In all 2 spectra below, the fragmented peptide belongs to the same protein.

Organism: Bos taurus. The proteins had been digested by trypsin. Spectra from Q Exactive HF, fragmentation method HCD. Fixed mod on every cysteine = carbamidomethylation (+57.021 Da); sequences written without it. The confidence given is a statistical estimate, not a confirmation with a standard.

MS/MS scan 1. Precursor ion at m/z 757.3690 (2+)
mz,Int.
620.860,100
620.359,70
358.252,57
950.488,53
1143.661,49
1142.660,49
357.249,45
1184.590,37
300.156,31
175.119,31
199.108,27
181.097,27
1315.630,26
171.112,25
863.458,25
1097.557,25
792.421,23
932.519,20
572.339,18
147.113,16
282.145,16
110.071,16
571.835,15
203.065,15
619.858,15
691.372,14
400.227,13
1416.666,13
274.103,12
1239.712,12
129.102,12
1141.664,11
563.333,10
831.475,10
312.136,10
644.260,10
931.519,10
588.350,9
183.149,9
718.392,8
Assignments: 175.119 -> y(1), 691.372 -> y(7), 792.421 -> y(8), 863.458 -> y(9), 950.488 -> y(10), 1097.557 -> y(11), 1184.590 -> y(12), 1315.630 -> y(13), 1416.666 -> y(14), 199.108 -> b(2), 181.097 -> b(2)-H2O, 312.136 -> b(3)-H2O, 171.112 -> a(2)
What it could be: {"PTMSFSATSASSLAR": 0.99}

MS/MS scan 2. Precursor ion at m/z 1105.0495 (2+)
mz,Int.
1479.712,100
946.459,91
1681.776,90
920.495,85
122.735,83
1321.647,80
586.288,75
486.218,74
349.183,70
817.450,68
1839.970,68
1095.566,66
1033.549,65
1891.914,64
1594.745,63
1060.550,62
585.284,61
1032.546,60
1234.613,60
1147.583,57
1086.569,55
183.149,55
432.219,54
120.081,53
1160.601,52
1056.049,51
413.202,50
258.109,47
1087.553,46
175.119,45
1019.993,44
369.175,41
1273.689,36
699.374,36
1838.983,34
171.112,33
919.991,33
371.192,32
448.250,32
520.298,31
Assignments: 175.119 -> y(1), 349.183 -> y(3), 448.250 -> y(4), 817.450 -> y(8), 1060.550 -> y(10), 1147.583 -> y(11), 1234.613 -> y(12), 1321.647 -> y(13), 1479.712 -> y(15), 1594.745 -> y(16), 1681.776 -> y(17), 1891.914 -> y(19), 946.459 -> y(19)++, 1019.993 -> y(20)++, 171.112 -> b(2), 413.202 -> int. PLSN(+0.98), 120.081 -> immonium F
What it could be: {"AVFPLSN(+0.98)GTSSSGWGAQLVSSR": 0.99}

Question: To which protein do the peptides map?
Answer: Protein-glutamine gamma-glutamyltransferase E (TGM3, A6QP57).

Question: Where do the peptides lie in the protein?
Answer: AVFPLSNGTSSSGWGAQLVSSR (70-91), PTMSFSATSASSLAR (460-474).

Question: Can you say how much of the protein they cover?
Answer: Sequence coverage is 5% (37 of 691 residues).